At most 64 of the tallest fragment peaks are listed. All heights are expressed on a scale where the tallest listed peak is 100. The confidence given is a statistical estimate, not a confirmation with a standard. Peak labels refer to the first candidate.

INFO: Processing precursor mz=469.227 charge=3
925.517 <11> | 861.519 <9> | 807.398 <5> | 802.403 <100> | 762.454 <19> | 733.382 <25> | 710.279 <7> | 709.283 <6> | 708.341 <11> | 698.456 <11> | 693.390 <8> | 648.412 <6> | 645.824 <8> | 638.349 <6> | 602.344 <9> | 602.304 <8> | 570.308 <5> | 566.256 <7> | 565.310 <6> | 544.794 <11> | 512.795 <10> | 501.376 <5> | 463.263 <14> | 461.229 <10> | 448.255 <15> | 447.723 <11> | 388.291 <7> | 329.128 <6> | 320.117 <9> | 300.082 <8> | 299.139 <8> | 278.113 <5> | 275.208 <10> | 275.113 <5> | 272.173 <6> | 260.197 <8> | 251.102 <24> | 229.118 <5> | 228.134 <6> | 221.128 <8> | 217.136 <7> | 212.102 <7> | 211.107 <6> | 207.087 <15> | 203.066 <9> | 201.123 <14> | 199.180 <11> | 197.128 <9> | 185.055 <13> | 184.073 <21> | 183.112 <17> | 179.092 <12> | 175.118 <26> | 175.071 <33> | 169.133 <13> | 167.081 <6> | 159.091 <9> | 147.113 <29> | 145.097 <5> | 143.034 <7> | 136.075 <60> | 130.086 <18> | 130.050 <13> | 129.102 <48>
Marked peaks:
147.113 → y_1 +K
275.208 → y_2 +K
388.291 → y_3 +L
501.376 → y_4 +L
648.412 → y_5 +M[Oxidation]
762.454 → y_6 +N
925.517 → y_7 +Y
463.263 → y_7^2
544.794 → y_8^2 +Y
602.304 → y_9^2 +D
645.824 → y_10^2 +S
203.066 → b_2 +DS
129.102 → y_1-H2O
130.086 → y_1-NH3
698.456 → y_6-CH4SO
861.519 → y_7-CH4SO
512.795 → y_8-CH4SO^2
570.308 → y_9-CH4SO^2
185.055 → b_2-H2O
300.082 → b_3-H2O
175.071 → a_2
136.075 → imm. Y
Peptide matches:
1. DSDYYNM[Oxidation]LLKK (confidence 0.99)
Mods: oxidation on M7
Molecular formula: C62H96N14O21S
Theoretical neutral mass: 1404.6595 Da
Share of listed intensity explained: 41%
Bond coverage: 10 of 10
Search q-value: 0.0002
Protein: AP-2 complex subunit beta (AP2B1, P63010)
Protein's organism: Homo sapiens
Order not fixed by the main ion series: none

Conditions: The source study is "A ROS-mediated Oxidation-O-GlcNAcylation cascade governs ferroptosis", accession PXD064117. The biological source of the sample is Homo sapiens. The study examines how ferroptosis-induced reactive oxygen species oxidise and activate O-GlcNAc transferase (OGT), which O-GlcNAcylates FOXK2 to drive SLC7A11 transcription and ferroptosis resistance in hepatocellular carcinoma. Immunoprecipitated FOXK2 and gel-purified OGT were digested and analysed by LC-MS/MS to map O-GlcNAcylation and oxidation sites. The sample: material: gel band of OGT protein; extract: SDS-PAGE in-gel trypsin digest. The proteins were cleaved with trypsin. Acquired on Orbitrap Fusion Lumos with HCD.